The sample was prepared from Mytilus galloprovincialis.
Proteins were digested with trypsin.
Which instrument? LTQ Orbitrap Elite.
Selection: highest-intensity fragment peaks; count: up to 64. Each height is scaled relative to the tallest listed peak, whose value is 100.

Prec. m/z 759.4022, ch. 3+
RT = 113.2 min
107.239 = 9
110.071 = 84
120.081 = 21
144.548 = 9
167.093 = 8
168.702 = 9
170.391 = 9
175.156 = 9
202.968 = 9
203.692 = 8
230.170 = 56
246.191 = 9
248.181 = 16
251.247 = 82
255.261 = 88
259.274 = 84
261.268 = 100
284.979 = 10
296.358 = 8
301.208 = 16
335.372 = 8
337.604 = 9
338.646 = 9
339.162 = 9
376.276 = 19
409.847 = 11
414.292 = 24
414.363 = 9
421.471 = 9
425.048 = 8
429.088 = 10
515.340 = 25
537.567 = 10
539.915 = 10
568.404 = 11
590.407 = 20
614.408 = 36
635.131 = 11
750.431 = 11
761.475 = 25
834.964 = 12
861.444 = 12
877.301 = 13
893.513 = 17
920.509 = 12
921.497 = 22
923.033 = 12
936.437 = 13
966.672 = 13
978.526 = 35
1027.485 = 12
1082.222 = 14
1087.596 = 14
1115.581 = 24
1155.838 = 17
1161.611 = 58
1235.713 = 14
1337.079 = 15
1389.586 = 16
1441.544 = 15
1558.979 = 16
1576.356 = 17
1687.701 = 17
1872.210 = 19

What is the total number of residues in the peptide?
Its length is 16 residues.

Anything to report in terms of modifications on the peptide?
Yes, list a TMT 6/10/11-plex tag on the N-terminus, carbamidomethylation on C6, carbamidomethylation on C13 and a TMT 6/10/11-plex tag on K16.

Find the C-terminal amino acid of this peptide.
That is lysine (K).

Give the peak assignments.
376.28 y1
590.41 y3
750.43 y4
1161.61 y8
301.21 b1
414.29 b2
515.34 b3
614.41 b4
761.48 b5
921.50 b6
978.53 b7
1115.58 b8
893.51 a6
1087.60 a8
110.07 immonium H
120.08 immonium F
230.17 intact tag

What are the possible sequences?
(tmt)-AITVFC(cam)GHPADQC(cam)TIK(tmt)
ID confidence: confident

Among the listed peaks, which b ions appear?
b1, b2, b3, b4, b5, b6, b7 and b8.

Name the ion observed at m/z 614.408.
The peak at m/z 614.408 is assigned to b4, which represents the first 4 residues (AITV), charge 1+.

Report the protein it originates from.
Niemann-Pick C1 protein (MGAL_10B056956, A0A8B6FCZ5), residues 175 to 190.

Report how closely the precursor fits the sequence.
The calculated m/z equals 759.4026; accordingly, the error equals -0.5 ppm.